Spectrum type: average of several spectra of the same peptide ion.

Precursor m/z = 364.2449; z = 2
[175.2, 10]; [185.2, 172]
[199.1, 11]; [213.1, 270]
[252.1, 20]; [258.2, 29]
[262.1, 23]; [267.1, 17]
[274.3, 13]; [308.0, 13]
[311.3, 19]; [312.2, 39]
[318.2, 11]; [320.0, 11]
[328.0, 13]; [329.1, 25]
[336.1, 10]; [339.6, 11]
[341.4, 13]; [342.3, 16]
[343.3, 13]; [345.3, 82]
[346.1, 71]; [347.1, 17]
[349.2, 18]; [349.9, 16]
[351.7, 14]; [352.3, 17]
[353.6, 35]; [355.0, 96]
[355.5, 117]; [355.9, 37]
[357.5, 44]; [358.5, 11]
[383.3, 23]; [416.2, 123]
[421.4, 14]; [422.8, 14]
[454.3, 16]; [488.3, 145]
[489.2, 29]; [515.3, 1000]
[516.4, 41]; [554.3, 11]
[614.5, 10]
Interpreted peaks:
y3 +AVR: 345.3
y4 +A: 416.2
y5 +V: 515.3
y5^2+: 258.2
b2 +LV: 213.1
b3 +V: 312.2
b4 +A: 383.3
a2: 185.2
parent-H2O^2+: 355.5
y5 M+1: 516.4
Proposed peptide: LVVAAVR 99%
Mods: none
Molecular formula: C33H62N10O8
Protein match: Alanine--tRNA ligase (ala1, O13914)

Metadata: Material from Schizosaccharomyces pombe was analysed. Fragmentation was done with CID. Expect fragment mass errors of up to 0.5 m/z.